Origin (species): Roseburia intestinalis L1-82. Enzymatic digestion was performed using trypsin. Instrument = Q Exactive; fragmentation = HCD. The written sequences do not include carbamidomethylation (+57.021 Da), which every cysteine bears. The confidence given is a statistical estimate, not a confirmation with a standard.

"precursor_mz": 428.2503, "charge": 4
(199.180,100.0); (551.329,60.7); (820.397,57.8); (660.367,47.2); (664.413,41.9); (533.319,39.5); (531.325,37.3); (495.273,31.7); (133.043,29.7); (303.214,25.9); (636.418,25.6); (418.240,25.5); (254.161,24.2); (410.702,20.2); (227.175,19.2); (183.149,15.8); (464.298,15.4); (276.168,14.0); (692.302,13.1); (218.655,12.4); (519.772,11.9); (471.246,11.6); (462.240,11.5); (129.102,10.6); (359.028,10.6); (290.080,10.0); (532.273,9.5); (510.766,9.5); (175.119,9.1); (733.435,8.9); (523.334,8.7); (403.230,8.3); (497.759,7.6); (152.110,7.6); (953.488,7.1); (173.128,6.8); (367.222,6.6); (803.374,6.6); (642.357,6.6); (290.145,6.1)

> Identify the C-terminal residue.
That is lysine (K).

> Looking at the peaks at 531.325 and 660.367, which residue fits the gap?
The gap equals 129.042 and corresponds to glutamate (E), which has a residue mass of 129.043.

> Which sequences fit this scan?
LLPRPISICEIDRK
Certainty: 0.99

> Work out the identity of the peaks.
303.214 is y2, 152.110 is y2++, 418.240 is y3, 531.325 is y4, 660.367 is y5, 820.397 is y6, 410.702 is y6++, 510.766 is y8++, 495.273 is y12+++, 227.175 is b2, 129.102 is y1-H2O, 642.357 is y5-H2O, 803.374 is y6-NH3, 199.180 is a2, 254.161 is int(PR), 290.080 is int(CE), 464.298 is int(LPRP), 551.329 is int(PRPIS), 664.413 is int(PRPISI), 133.043 is imm C(cam)

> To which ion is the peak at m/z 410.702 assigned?
It is y6++ at m/z 410.702: the last 6 residues (CEIDRK), charge 2+.

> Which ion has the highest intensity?
m/z 199.180: a2, the first 2 residues (LL), charge 1+, minus CO.

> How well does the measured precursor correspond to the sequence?
The calculated m/z equals 428.2487; accordingly, the error equals +3.7 ppm.